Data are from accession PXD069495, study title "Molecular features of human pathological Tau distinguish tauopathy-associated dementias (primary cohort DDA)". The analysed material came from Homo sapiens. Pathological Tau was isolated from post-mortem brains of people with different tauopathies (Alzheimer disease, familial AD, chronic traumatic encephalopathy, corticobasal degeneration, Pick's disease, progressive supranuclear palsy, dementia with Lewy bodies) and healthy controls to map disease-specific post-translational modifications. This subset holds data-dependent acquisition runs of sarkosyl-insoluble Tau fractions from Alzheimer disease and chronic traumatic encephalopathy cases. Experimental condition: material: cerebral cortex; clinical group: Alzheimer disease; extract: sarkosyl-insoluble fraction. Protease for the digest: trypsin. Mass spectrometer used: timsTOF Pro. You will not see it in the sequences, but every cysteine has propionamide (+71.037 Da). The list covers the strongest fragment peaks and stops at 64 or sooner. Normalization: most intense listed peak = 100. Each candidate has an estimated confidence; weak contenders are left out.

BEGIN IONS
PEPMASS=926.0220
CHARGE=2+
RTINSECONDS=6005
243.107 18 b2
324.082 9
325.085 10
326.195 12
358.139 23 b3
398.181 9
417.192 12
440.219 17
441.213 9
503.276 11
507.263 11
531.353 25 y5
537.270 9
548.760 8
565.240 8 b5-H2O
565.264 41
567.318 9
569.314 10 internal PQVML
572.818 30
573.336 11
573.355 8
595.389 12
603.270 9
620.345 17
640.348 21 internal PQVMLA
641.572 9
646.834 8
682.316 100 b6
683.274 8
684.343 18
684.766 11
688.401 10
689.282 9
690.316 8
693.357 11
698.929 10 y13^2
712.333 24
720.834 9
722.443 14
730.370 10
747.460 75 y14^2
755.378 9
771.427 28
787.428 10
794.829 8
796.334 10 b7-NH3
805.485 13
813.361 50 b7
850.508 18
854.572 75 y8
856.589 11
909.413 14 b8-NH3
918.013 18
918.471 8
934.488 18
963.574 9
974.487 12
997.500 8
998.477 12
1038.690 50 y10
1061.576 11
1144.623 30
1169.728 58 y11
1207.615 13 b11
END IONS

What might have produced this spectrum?
NQDPQVMLAPLISIALK (0.99)

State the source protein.
Phosphoglucomutase-1 (PGM1, P36871), residues 529 to 545.

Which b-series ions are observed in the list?
b2, b3, b6, b7 and b11.

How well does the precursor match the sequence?
Theoretical m/z = 926.0241, thus error = -2.2 ppm.

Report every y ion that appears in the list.
y5, y8, y10, y11, y13 and y14.